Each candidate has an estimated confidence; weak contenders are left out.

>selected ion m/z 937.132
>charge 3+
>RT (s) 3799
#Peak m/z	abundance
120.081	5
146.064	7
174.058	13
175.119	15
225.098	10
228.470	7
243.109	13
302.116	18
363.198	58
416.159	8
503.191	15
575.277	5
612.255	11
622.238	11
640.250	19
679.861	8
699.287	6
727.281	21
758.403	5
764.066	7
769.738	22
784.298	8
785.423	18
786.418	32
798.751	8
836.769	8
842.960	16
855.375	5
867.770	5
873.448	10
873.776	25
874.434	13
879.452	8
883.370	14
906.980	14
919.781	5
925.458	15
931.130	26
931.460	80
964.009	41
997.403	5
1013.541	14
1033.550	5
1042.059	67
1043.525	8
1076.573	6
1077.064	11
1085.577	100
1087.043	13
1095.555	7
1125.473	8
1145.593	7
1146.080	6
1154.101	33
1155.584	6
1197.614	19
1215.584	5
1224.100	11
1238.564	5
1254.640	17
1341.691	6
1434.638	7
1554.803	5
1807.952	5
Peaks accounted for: {"y1 +R": 175.119, "y3 +ST": 363.198, "y5 +PD": 575.277, "y7 +PL": 785.423, "y12 2+": 679.861, "y15 2+ +GGV": 786.418, "y16 2+ +L": 842.960, "y17 2+ +Q": 906.980, "y18 2+ +N": 964.009, "y19 2+ +V": 1013.541, "y20 2+ +G": 1042.059, "y21 2+ +S": 1085.577, "y22 2+ +H": 1154.101, "y23 2+ +S": 1197.614, "y23 3+": 798.751, "y24 2+ +N": 1254.640, "y25 3+ +Q": 879.452, "b1 +[Acetyl]-M": 174.058, "b2 +Q": 302.116, "b3 +N": 416.159, "b4 +S": 503.191, "b5 +H": 640.250, "b6 +S": 727.281, "b7 +G": 784.298, "b8 +V": 883.370, "b9 +N": 997.403, "b10 +Q": 1125.473, "b11 +L": 1238.564, "b23 2+": 1224.100, "y10-NH3": 1095.555, "y12-NH3": 1341.691, "y15-NH3": 1554.803, "y20-NH3 2+": 1033.550, "y21-H2O 2+": 1076.573, "y21-NH3 2+": 1077.064, "y22-NH3 2+": 1145.593, "b5-H2O": 622.238, "b14-NH3": 1434.638, "b23-NH3 2+": 1215.584, "a1": 146.064, "a5": 612.255, "a6": 699.287, "a8": 855.375, "parent-H2O 3+": 931.130, "parent-NH3 3+": 931.460, "int SH": 225.098, "int QN": 243.109, "F immonium": 120.081}
First choice: [Acetyl]-MQNSHSGVNQLGGVFVNGRPLPDSTR
ID confidence: 99%
Lower-ranked matches: none
PTMs: acetylation on the N-terminus; Bond coverage: 16 of 25; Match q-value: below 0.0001; Neutral mass: 2808.374 Da; Order not fixed by the main ion series: G12-V14, F15-R19, P20-L21, P22-D23, S24-T25

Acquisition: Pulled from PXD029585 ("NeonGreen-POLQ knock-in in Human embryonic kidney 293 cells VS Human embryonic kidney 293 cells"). The sample comes from Homo sapiens. Recorded for this sample: strain: HEK-293T; material: nuclear extract; extract: mNeonGreen-Trap immunoprecipitation. The digest was prepared with trypsin. For these measurements the instrument was Orbitrap Exploris 480 and fragmentation was done by HCD.